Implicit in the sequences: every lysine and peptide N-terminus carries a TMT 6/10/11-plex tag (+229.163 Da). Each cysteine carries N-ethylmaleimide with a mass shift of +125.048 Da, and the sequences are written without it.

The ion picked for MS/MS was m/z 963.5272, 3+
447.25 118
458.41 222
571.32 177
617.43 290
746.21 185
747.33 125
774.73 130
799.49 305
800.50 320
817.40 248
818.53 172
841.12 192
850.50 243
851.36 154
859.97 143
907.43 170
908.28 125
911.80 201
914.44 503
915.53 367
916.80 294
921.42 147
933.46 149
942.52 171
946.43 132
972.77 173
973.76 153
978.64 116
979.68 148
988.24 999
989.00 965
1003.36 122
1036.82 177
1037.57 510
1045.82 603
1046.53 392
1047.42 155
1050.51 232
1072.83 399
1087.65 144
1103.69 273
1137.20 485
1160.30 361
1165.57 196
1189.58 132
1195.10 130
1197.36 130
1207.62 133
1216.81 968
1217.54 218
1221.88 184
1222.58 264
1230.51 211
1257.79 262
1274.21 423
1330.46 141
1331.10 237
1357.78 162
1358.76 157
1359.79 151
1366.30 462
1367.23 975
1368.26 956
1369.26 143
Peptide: IDLLDDSCIKNEEAEGLAK, probability 99%
Mods: only the fixed ones | Elemental formula: C117[13C]12H213N26[15N]3O42S | Theoretical neutral mass: 2887.5457 Da | Share of listed intensity explained: 28% | Bonds covered: 11 of 18 | Protein match: Ras-related protein Rab-23 (Rab23, P35288) | Position in protein: 123-141 | Order not fixed by the main ion series: I1-D2, L4-D5, S7-K10, A14-E15, A18-K19
Interpreted peaks:
mz,ion
447.25,y2 +AK
617.43,y4 +GL
817.40,y6 +AE
946.43,y7 +E
1189.58,y9 +NE
988.24,y13++
1045.82,y14++ +D
458.41,b2 +ID
571.32,b3 +L
799.49,b5 +LD
914.44,b6 +D
850.50,b10++
907.43,b11++ +N
1165.57,b16++
1221.88,b17++ +L
1036.82,b13++ or y14-H2O++
915.53,b6 M+1

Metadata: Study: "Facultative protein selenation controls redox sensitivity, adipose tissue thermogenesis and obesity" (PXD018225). The material is from Mus musculus. The proteins were cleaved with trypsin. Instrument: LTQ Orbitrap Velos (fragmentation by CID). Low-resolution MS/MS; allow 0.5 m/z on fragment masses.